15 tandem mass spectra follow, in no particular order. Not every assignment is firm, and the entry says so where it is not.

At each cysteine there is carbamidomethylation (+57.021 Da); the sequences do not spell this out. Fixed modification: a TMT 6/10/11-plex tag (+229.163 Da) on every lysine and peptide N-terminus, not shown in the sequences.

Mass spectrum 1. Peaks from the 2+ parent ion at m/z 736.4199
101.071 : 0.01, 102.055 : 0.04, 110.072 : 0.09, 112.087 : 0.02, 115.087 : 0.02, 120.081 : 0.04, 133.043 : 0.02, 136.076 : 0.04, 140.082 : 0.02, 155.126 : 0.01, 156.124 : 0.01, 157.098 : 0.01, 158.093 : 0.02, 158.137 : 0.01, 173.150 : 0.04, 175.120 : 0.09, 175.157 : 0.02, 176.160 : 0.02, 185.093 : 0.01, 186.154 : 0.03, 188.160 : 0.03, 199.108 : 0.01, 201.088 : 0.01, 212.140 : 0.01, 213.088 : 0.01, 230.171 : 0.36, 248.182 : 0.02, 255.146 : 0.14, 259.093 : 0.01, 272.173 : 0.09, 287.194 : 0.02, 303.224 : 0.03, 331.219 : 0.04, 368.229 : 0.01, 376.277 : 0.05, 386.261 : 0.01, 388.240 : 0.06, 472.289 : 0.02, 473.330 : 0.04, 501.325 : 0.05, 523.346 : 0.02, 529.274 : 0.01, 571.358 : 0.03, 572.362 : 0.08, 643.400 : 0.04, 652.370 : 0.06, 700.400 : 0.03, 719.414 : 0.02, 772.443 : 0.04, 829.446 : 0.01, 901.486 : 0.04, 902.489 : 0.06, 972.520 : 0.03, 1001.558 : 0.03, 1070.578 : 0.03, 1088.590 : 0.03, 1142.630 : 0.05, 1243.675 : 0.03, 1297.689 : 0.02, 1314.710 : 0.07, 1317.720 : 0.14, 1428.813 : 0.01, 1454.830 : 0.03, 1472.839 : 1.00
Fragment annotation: imm(E) 102.055, imm(R-NH3) 112.087, y1-NH3 158.093, y1 175.120, intact tag 230.171, y2-NH3 255.146, y2 272.173, a1 303.224, b1 331.219, y3-NH3 368.229, b2 388.240, y4 472.289, a3 473.330, b3 501.325, y5 571.358, b4 572.362, b5 643.400, y6 700.400, b6 772.443, y7 829.446, b7 901.486
Peptide call: TGIAAEEVSLPR
Confidence in the match: near certain
Could also be: none close
Precursor error: +0.5 ppm | Precursor neutral mass: 1470.825 Da

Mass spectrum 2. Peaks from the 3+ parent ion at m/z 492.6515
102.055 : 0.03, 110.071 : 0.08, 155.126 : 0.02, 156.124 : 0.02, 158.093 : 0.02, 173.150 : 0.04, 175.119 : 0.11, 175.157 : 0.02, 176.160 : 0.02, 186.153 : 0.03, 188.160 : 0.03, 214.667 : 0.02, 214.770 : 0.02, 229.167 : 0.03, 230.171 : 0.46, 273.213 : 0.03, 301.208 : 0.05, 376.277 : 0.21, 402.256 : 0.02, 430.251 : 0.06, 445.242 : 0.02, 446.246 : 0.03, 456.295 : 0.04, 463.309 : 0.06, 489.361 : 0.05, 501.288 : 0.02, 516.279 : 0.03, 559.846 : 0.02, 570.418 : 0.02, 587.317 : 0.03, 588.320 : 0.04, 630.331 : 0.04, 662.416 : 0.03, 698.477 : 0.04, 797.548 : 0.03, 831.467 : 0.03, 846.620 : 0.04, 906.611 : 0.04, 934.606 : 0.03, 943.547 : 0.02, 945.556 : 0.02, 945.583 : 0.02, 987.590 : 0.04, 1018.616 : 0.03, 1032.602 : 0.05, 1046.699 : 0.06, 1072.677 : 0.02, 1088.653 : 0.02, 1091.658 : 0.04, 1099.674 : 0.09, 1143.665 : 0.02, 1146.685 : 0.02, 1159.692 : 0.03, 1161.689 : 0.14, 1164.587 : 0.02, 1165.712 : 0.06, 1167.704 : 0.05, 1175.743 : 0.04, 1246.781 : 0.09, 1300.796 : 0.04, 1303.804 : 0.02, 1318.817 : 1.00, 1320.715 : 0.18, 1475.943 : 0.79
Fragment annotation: imm(E) 102.055, intact tag 230.171, a1 273.213, b1 301.208, y1 376.277, a2 402.256, b2 430.251, y2 489.361, b3 501.288, b4 630.331, y3 846.620, b5 987.590, y5 1046.699, y6 1175.743, precursor 1475.943
Peptide call: AEAEKIK
Confidence in the match: very likely
Could also be: none close
Precursor error: -0.1 ppm | Precursor neutral mass: 1474.933 Da

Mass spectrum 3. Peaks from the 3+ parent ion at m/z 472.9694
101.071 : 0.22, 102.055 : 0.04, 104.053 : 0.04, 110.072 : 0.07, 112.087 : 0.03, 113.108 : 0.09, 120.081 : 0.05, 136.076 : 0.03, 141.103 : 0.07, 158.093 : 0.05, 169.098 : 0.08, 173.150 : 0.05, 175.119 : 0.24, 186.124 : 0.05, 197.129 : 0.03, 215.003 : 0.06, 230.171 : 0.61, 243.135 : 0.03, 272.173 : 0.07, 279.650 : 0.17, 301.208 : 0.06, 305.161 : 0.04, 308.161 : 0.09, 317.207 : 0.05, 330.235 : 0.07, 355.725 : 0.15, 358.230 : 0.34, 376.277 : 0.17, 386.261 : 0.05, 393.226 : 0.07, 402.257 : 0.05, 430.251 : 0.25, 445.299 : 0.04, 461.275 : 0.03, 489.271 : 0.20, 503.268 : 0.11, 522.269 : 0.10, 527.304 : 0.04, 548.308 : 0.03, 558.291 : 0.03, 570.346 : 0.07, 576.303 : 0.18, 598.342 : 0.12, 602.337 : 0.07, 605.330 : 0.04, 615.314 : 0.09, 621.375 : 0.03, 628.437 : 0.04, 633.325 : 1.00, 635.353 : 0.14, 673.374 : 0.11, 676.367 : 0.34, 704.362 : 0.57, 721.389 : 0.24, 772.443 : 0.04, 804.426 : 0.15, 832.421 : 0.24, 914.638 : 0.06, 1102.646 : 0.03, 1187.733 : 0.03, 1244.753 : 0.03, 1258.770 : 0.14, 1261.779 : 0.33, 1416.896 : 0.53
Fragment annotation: imm(E) 102.055, imm(R-NH3) 112.087, y1-NH3 158.093, y1 175.119, intact tag 230.171, b1 317.207, b3 503.268, b4 602.337, y3-NH3 628.437, b5 673.374, b6 772.443, y6 914.638, precursor 1416.896
Peptide call: SGEVAVLKR
Confidence in the match: very likely
Could also be: none close
Precursor error: -0.2 ppm | Precursor neutral mass: 1415.886 Da

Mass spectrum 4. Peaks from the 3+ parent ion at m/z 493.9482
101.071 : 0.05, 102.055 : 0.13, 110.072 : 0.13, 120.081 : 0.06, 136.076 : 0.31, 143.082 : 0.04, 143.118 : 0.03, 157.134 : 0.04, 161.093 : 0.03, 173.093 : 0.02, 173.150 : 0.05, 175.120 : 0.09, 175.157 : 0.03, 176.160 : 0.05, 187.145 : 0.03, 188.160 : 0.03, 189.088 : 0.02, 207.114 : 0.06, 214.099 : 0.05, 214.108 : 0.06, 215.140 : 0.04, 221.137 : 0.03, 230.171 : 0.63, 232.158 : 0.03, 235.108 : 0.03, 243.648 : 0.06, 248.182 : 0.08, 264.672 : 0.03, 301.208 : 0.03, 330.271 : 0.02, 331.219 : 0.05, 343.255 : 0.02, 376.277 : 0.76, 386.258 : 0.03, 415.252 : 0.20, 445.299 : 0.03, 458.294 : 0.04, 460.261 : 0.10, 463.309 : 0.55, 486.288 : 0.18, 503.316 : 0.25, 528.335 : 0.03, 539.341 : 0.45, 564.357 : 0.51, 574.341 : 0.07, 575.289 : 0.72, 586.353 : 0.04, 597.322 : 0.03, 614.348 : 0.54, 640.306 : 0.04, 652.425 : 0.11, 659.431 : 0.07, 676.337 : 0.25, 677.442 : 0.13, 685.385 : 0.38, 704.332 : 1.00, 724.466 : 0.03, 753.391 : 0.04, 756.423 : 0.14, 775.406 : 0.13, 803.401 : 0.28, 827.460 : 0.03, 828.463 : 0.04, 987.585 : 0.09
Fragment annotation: imm(E) 102.055, int TS-CO 161.093, int LT-CO 187.145, int TS 189.088, int LT 215.140, intact tag 230.171, y2 2+ 232.158, b1 331.219, y1 376.277, y2-H2O 445.299, b2 460.261, y2 463.309, y3 564.357, b3 575.289, y4-H2O 659.431, a4 676.337, y4 677.442, b4 704.332, a5 775.406, b5 803.401
Peptide call: TEDEVLTSK
Confidence in the match: near certain
Could also be: none close
Precursor error: -0.4 ppm | Precursor neutral mass: 1478.823 Da

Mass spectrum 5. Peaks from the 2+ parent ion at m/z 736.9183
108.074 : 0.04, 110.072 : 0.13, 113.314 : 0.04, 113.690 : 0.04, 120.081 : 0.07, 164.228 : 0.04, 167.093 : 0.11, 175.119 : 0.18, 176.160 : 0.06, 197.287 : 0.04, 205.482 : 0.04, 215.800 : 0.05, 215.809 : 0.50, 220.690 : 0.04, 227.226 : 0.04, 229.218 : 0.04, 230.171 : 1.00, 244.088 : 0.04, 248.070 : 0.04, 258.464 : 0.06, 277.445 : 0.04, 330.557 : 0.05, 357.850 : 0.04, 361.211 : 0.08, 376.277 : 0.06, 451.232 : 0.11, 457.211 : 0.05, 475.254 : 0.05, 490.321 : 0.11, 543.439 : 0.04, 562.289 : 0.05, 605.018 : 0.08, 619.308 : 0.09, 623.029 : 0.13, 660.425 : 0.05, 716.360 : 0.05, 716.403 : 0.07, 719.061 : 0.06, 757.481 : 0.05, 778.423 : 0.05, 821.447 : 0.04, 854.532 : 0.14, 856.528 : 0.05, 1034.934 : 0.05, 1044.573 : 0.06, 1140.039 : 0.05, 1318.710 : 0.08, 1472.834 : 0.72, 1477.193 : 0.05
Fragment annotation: intact tag 230.171, b1 361.211, y1 376.277, b2 475.254, y3 490.321, b3 562.289, b4 619.308, y5 660.425, b5 716.360, y6 757.481, y7 854.532, precursor 1472.834
Peptide call: MNSGPPGLGGK
Confidence in the match: very likely
Could also be: none close
Precursor error: -0.2 ppm | Precursor neutral mass: 1471.822 Da

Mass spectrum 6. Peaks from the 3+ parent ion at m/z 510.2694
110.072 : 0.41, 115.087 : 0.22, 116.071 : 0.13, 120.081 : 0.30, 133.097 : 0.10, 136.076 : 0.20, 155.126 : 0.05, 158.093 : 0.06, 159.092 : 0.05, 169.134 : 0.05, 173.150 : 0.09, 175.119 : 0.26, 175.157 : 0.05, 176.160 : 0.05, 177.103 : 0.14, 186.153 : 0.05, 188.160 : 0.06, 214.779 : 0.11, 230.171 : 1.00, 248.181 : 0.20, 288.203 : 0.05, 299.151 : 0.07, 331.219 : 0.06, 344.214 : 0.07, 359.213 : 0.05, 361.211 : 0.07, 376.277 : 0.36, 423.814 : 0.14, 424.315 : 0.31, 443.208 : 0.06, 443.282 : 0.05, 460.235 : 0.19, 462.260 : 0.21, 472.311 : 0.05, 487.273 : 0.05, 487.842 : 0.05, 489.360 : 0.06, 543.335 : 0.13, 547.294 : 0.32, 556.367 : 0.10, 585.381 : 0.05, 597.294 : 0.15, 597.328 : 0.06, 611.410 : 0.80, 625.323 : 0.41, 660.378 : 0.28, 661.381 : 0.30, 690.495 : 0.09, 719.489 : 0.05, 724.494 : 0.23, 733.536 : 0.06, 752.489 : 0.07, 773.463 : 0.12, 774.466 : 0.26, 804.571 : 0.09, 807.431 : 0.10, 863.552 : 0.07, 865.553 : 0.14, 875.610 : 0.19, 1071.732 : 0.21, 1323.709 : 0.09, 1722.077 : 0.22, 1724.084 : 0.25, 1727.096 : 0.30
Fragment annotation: imm(H) 110.072, imm(Y) 136.076, y1-NH3 158.093, y1 175.119, intact tag 230.171, y5 2+ 299.151, b1 361.211, y4-NH3 443.208, y4 460.235, b2 462.260, y5 597.294, a3 597.328, b3 625.323, y7 807.431
Peptide call: MTYPPLHGPMR
Confidence in the match: near certain
Could also be: none close
Precursor error: -1.9 ppm | Precursor neutral mass: 1527.786 Da

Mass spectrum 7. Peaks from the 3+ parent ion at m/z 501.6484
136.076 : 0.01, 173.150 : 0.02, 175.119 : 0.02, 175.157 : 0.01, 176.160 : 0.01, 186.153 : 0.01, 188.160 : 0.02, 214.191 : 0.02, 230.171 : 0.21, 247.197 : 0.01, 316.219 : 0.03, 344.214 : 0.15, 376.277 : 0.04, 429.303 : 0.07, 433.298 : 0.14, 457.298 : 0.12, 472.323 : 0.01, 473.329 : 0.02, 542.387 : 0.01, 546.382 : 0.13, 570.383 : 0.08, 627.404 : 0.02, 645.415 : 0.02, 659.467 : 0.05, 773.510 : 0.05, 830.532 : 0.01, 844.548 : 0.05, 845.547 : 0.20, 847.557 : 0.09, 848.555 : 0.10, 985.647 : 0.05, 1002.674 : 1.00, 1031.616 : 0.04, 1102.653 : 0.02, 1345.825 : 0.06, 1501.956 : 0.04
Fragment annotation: y1 175.119, intact tag 230.171, y4 472.323, b5 1031.616, b6 1102.653
Peptide call: KVTEDALIR
Confidence in the match: likely
Could also be: REILSELGK, long shot
Different peptides fit this precursor.
Precursor neutral mass: 1501.923 Da

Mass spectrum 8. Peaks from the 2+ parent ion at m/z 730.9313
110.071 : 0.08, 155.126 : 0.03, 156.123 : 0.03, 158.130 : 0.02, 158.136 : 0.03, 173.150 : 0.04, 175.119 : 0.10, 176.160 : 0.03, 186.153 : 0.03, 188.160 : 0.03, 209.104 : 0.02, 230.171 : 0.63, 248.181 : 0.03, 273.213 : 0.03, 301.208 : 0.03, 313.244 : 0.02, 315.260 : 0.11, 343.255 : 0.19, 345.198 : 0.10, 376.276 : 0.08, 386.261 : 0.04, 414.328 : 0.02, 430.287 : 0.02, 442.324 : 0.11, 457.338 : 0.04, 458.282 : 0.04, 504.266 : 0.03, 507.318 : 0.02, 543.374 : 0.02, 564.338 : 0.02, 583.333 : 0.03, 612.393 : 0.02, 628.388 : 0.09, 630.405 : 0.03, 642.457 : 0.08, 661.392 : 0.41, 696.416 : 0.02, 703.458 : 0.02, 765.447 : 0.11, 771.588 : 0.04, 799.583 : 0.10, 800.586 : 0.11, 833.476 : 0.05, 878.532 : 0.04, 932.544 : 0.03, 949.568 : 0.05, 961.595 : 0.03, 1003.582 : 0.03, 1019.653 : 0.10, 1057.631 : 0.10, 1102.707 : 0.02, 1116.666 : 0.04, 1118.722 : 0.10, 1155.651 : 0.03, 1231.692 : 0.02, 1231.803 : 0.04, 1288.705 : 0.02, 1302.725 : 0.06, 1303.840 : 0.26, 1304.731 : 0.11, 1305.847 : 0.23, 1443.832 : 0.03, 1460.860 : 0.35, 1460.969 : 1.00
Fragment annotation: imm(H) 110.071, y1 175.119, intact tag 230.171, b1 345.198, a2 430.287, b2 458.282, y5 583.333, b4 628.388, y6 696.416, b5 765.447, y7 833.476, b6 878.532, y8 932.544, b7 949.568, y9 1003.582, y10 1116.666, b9-H2O 1155.651, precursor 1460.860
Peptide call: DLAVHIAHSLR
Confidence in the match: very likely
Could also be: none close
Precursor error: +1.2 ppm | Precursor neutral mass: 1459.848 Da

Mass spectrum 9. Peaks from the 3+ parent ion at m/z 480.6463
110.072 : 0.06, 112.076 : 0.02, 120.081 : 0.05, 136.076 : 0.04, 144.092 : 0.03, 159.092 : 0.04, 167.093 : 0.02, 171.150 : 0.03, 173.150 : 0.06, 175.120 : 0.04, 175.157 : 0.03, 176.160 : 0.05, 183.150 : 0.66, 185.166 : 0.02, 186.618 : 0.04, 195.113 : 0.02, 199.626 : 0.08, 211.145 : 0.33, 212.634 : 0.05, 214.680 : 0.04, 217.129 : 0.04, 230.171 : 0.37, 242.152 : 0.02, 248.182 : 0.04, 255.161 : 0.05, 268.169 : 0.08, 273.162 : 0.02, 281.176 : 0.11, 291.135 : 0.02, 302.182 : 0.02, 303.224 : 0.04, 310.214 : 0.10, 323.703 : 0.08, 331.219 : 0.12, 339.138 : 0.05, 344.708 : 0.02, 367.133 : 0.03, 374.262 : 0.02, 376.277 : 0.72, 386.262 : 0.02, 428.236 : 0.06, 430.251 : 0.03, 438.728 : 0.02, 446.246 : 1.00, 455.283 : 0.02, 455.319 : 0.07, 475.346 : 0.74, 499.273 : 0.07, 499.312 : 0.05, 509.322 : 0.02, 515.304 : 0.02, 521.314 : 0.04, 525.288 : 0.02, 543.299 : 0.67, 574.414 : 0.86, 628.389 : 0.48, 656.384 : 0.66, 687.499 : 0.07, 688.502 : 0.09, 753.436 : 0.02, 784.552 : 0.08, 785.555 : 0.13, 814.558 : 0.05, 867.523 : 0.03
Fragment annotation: int PI-CO 183.150, int PI 211.145, intact tag 230.171, a1 303.224, int PIV 310.214, b1 331.219, y1 376.277, b2-H2O 428.236, b2 446.246, y2 475.346, a3 515.304, b3-H2O 525.288, b3 543.299, y3 574.414, a4 628.389, b4 656.384, y4 687.499, b5 753.436, y5 784.552
Peptide call: TDPIPIVVK
Confidence in the match: near certain
Could also be: none close
Precursor error: +0.4 ppm | Precursor neutral mass: 1438.917 Da

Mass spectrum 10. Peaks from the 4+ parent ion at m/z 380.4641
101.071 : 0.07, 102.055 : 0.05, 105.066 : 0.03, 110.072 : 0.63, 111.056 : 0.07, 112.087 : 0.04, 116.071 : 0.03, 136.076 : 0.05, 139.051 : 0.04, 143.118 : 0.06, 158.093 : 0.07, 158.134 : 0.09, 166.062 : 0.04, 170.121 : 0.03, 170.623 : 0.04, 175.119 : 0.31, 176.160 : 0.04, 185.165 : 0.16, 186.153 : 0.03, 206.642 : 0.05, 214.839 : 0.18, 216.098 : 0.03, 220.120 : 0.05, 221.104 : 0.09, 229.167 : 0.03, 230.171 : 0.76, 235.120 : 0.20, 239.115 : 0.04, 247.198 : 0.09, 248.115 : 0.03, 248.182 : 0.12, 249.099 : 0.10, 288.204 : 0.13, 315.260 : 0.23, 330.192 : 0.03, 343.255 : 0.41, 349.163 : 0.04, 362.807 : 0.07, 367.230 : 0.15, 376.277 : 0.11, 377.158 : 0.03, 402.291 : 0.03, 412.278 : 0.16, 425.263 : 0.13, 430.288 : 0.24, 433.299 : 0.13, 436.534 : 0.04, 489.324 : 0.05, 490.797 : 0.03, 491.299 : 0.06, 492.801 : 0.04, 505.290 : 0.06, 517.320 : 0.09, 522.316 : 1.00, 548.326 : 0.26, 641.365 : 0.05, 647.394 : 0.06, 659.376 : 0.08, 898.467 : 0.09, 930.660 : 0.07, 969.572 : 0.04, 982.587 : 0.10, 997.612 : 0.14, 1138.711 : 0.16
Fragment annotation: imm(Q) 101.071, imm(H) 110.072, imm(R-NH3) 112.087, y1-NH3 158.093, y1 175.119, int SQ 216.098, intact tag 230.171, int HP 235.120, y2 288.204, a1 315.260, y5 2+ 330.192, b1 343.255, a2 402.291, b2-H2O 412.278, y3 425.263, b2 430.288, a3 489.324, y4-NH3 505.290, b3 517.320, y4 522.316, y5 659.376, y7-NH3 898.467
Peptide call: ISSSQQHPHLR
Confidence in the match: near certain
Could also be: none close
Precursor error: +0.5 ppm | Precursor neutral mass: 1517.827 Da

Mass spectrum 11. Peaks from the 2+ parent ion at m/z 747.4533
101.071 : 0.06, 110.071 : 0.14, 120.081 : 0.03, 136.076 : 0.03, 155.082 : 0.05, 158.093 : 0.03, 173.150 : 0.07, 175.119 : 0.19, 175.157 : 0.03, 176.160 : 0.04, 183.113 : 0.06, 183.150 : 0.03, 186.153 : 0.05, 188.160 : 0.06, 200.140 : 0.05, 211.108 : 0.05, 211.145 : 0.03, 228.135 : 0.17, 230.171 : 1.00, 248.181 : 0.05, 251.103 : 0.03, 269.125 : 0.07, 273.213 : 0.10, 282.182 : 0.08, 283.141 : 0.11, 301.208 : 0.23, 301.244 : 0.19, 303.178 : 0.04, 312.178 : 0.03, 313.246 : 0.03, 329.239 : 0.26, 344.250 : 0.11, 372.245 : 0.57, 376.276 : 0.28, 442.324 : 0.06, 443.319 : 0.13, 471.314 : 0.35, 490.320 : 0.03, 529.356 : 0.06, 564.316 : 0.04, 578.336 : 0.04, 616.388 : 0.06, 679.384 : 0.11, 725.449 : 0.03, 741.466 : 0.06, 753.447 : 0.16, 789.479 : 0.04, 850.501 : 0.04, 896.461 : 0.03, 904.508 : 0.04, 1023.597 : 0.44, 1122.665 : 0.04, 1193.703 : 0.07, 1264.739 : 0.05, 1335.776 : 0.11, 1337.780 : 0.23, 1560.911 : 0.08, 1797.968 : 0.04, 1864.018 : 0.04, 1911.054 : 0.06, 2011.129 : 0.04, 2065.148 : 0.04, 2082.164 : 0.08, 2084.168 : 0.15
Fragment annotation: imm(Q) 101.071, y1-NH3 158.093, y1 175.119, intact tag 230.171, a1 273.213, int PLA 282.182, int PGQ 283.141, b1 301.208, a2 344.250, b2 372.245, a3 443.319, b3 471.314, int PGQPLA 564.316, a6 725.449, y7 741.466, b6 753.447, b7 850.501, y10 1023.597, y11 1122.665, y12 1193.703
Peptide call: AAVPGQPLALTAR
Confidence in the match: near certain
Could also be: none close
Precursor error: -0.5 ppm | Precursor neutral mass: 1492.892 Da

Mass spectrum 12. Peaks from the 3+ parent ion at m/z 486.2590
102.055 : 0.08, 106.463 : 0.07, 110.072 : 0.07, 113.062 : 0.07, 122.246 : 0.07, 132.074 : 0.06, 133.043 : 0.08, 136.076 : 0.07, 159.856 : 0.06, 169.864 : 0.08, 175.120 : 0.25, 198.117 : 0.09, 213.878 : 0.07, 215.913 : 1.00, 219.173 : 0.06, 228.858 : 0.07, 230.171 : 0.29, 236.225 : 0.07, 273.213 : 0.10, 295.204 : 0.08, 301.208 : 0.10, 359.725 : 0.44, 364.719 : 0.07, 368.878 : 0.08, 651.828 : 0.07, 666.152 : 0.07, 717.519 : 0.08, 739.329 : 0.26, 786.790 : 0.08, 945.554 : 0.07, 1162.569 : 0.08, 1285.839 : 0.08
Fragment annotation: imm(E) 102.055, imm(C(cam)) 133.043, imm(Y) 136.076, y1 175.120, intact tag 230.171, a1 273.213, y3 2+ 295.204, b1 301.208, y4 2+ 359.725, b4 739.329
Peptide call: ACYDEGKR
Confidence in the match: very likely
Could also be: none close
Precursor error: +0.4 ppm | Precursor neutral mass: 1455.755 Da

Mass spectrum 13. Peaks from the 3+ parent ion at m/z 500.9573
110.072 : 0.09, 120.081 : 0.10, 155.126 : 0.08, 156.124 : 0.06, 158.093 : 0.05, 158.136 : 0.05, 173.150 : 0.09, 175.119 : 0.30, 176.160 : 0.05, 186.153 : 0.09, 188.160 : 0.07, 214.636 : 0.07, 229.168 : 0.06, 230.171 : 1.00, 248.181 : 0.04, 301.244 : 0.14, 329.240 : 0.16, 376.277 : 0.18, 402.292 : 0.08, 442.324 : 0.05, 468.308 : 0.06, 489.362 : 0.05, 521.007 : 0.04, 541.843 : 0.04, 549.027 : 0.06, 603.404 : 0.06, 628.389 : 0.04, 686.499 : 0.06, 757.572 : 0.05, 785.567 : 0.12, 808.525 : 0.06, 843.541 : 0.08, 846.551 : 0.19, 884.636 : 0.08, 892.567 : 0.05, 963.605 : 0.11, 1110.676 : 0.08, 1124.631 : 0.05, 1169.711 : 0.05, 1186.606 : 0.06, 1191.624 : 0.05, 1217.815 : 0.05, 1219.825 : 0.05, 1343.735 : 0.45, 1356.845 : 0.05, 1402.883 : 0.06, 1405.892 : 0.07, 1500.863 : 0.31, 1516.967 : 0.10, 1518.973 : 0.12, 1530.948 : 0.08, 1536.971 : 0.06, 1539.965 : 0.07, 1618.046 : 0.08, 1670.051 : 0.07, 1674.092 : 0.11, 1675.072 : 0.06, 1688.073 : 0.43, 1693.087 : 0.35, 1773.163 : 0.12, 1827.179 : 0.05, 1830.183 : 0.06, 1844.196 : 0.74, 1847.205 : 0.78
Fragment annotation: imm(F) 120.081, y1-NH3 158.093, y1 175.119, intact tag 230.171, b4 892.567, b5 963.605, b6 1110.676, y8 1124.631, precursor 1500.863
Peptide call: FKTGAFSER
Confidence in the match: very likely
Could also be: none close
Precursor error: -0.1 ppm | Precursor neutral mass: 1499.850 Da

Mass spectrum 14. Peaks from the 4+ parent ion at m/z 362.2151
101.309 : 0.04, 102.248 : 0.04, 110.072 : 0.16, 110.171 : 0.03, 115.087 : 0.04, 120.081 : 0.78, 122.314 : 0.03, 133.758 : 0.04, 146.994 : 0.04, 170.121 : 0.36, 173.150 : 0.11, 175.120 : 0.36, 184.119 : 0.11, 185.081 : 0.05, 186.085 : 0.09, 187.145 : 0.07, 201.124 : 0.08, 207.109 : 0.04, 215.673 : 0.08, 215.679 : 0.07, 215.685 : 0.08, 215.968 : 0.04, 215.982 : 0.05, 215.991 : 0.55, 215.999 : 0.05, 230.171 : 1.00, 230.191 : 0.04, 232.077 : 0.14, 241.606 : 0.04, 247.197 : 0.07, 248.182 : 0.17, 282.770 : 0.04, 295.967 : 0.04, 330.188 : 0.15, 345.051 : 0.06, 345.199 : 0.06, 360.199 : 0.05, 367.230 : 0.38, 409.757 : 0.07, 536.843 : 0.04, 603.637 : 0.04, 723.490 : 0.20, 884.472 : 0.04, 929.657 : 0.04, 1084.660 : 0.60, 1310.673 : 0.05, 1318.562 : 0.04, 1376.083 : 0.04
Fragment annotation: imm(H) 110.072, imm(F) 120.081, y1 175.120, b1 2+ 184.119, intact tag 230.171, y3 360.199, b1 367.230, y5 2+ 409.757
Peptide call: HFNKTGQR
Confidence in the match: very likely
Could also be: none close
Precursor error: +0.6 ppm | Precursor neutral mass: 1444.831 Da

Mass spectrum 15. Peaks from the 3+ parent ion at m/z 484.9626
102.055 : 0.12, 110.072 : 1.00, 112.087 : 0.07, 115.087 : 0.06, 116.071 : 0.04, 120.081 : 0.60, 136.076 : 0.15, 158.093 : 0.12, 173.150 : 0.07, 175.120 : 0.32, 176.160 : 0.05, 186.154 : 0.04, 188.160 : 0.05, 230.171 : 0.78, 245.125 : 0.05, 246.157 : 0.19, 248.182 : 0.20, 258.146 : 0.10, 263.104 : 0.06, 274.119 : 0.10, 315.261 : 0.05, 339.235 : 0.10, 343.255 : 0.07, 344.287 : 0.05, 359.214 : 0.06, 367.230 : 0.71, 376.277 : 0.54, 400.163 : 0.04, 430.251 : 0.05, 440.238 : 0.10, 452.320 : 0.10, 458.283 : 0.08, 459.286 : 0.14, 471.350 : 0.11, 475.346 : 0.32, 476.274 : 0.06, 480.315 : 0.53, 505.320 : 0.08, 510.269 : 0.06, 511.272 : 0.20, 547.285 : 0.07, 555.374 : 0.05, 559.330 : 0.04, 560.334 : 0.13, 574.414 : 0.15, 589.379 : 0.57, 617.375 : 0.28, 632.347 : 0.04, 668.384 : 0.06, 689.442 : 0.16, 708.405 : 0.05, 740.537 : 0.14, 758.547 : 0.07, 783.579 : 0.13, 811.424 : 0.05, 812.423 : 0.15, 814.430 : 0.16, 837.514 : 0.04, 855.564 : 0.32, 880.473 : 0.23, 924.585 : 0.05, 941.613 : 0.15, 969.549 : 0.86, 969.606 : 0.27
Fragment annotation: imm(H) 110.072, imm(F) 120.081, intact tag 230.171, int FD 263.104, a1 339.235, b1 367.230, y1 376.277, int HFD 400.163, b5 2+ 440.238, a2 452.320, y2 475.346, b2 480.315, y3 574.414, a3 589.379, b3 617.375, y4 689.442
Peptide call: HIHFDVVK
Confidence in the match: near certain
Could also be: none close
Precursor error: +0.3 ppm | Precursor neutral mass: 1451.866 Da

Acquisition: Species of origin: Homo sapiens. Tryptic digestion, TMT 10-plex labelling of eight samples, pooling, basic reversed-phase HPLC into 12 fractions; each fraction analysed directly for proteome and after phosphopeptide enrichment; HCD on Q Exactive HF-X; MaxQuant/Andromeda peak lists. Enzyme: trypsin. Mass spectrometer: Q Exactive HF-X. The peak lists were processed by MaxQuant, which moves fragments of known charge to their 1+ m/z.